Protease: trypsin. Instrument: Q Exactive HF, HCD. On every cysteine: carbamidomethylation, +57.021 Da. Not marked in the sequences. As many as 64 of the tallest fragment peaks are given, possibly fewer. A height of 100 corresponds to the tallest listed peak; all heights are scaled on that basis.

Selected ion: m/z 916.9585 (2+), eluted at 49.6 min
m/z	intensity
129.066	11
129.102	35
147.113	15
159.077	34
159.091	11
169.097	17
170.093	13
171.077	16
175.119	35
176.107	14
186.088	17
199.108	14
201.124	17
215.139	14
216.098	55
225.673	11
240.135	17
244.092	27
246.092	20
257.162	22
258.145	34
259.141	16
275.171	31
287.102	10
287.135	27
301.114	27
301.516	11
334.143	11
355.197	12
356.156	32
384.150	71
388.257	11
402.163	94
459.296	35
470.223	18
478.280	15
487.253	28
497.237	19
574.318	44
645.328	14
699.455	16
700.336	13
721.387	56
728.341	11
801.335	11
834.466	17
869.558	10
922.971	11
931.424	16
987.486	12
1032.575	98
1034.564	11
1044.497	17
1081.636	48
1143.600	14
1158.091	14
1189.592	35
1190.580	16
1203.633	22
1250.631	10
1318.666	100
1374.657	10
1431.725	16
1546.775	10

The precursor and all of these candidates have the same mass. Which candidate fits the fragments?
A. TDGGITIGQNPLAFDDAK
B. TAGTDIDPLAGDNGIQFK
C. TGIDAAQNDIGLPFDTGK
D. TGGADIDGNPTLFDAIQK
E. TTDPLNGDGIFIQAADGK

(D)
b and y ion matches: 1 for A, 1 for B, 2 for C, 16 for D and 1 for E.

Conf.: 99%
Interpreted peaks:
1318.67 y12
1032.58 y9
402.16 b5
384.15 b5-H2O
721.39 y6
216.10 b3
574.32 y5
459.30 y4
129.10 y1-H2O
258.15 y2-NH3
159.08 b2
275.17 y2
287.14 b4
301.11 int. GGAD
244.09 int. GAD
257.16 y2-H2O
1203.63 y11
497.24 b6-H2O
186.09 int. GGA
834.47 y7
259.14 a4
147.11 y1
199.11 int. PT
215.14 int. TL
645.33 int. PTLFDA
388.26 y3
801.34 b9
129.07 int. GA
334.14 int. FDA
1546.78 y14